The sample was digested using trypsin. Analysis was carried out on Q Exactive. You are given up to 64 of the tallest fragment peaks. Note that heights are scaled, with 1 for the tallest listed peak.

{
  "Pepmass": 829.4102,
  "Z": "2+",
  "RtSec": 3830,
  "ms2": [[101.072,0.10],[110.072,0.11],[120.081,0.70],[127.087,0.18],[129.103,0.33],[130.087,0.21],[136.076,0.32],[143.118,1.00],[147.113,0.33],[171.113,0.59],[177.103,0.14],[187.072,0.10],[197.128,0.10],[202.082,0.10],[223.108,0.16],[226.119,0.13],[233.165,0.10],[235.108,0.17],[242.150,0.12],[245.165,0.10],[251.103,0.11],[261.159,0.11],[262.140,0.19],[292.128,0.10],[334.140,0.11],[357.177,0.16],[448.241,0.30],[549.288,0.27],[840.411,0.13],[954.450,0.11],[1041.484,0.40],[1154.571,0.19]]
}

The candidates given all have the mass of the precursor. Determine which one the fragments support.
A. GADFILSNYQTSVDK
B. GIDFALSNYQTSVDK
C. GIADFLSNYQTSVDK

The answer is C, GIADFLSNYQTSVDK. Tally of matched b and y ions: 8 for A, 9 for B and 11 for C.

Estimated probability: 99%
Fragment matches: y1 = 147.113, y2 = 262.140, y4 = 448.241, y5 = 549.288, y7 = 840.411, y8 = 954.450, y9 = 1041.484, y10 = 1154.571, b2 = 171.113, b3 = 242.150, b4 = 357.177, y1-18 = 129.103, y1-17 = 130.087, a2 = 143.118, internal AD = 187.072, internal SN = 202.082, internal FL-28 = 233.165, internal FL = 261.159, internal YQ = 292.128, internal ADF = 334.140, immonium Q = 101.072, immonium F = 120.081, immonium Y = 136.076